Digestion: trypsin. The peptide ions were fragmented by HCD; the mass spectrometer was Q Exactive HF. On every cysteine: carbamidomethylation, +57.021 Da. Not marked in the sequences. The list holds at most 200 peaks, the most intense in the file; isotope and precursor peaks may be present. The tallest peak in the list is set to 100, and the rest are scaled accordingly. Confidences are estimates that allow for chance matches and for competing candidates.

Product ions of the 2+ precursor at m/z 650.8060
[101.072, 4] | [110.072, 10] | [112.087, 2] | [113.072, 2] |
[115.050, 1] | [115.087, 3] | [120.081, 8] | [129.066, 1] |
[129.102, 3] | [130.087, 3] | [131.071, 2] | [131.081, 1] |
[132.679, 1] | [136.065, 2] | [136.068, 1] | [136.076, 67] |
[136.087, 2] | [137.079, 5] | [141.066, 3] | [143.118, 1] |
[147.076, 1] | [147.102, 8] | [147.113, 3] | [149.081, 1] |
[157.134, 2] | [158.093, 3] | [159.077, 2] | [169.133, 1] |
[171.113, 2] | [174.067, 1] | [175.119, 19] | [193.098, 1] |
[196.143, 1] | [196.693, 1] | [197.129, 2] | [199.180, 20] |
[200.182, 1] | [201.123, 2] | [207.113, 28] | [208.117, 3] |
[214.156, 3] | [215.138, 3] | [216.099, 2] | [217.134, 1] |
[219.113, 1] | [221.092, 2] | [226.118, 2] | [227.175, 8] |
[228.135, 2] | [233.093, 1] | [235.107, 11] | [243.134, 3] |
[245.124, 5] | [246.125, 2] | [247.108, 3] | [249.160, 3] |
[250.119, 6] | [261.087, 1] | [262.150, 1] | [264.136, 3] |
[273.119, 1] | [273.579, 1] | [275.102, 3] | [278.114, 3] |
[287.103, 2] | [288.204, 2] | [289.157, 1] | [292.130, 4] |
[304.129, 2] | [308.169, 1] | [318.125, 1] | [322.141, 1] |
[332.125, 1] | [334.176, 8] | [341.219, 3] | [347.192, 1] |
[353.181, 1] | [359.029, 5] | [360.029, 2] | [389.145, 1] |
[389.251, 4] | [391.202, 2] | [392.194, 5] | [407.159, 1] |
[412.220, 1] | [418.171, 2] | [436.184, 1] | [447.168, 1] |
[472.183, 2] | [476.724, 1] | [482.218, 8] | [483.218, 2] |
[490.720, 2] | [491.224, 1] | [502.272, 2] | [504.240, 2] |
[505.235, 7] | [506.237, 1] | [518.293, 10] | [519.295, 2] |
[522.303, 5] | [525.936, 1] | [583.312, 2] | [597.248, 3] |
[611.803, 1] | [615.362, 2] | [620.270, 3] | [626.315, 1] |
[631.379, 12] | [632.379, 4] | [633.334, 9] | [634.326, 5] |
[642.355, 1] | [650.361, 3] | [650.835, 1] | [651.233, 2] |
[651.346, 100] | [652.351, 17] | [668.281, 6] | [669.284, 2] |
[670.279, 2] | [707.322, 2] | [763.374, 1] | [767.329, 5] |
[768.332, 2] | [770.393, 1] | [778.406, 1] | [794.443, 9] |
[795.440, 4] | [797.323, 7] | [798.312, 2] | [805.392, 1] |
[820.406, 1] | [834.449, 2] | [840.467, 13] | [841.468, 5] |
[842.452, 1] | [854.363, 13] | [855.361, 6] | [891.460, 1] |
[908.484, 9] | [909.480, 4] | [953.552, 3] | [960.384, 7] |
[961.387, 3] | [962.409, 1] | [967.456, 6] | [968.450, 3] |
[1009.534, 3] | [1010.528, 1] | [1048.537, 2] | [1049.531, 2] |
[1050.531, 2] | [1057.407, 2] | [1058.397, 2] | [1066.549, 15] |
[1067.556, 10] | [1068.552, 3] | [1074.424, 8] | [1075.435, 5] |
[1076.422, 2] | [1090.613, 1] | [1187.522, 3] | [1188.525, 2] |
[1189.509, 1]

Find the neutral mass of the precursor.
Multiplying (m/z − 1.00728) by 2 gives a neutral mass of 1299.597 Da.

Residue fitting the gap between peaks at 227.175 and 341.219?
The gap comes to 114.044. The residue that fits is asparagine (N), residue mass 114.043.

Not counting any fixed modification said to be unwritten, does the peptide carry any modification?
No, none to report.

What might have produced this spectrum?
LLNYEADFCR [99%]

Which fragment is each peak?
112.087 [imm(R-NH3)], 120.081 [imm(F)], 136.076 [imm(Y)], 137.079 [imm(Y) isotope], 158.093 [y1-NH3], 175.119 [y1], 199.180 [a2], 200.182 [a2 isotope], 227.175 [b2], 318.125 [y2-NH3], 341.219 [b3], 389.145 [int(NYE-H2O)], 407.159 [int(NYE)], 472.183 [y7-NH3++], 482.218 [y3], 483.218 [y3 isotope], 597.248 [y4], 633.334 [b5], 668.281 [y5], 669.284 [y5 isotope], 797.323 [y6], 960.384 [y7], 961.387 [y7 isotope], 1057.407 [y8-NH3], 1074.424 [y8], 1075.435 [y8 isotope], 1187.522 [y9], 1188.525 [y9 isotope]

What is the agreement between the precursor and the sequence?
Using the theoretical m/z of 650.8032, one obtains an error of +4.4 ppm.

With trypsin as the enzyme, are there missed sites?
Missed cleavages: none.

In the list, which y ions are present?
y1, y3, y4, y5, y6, y7, y8 and y9.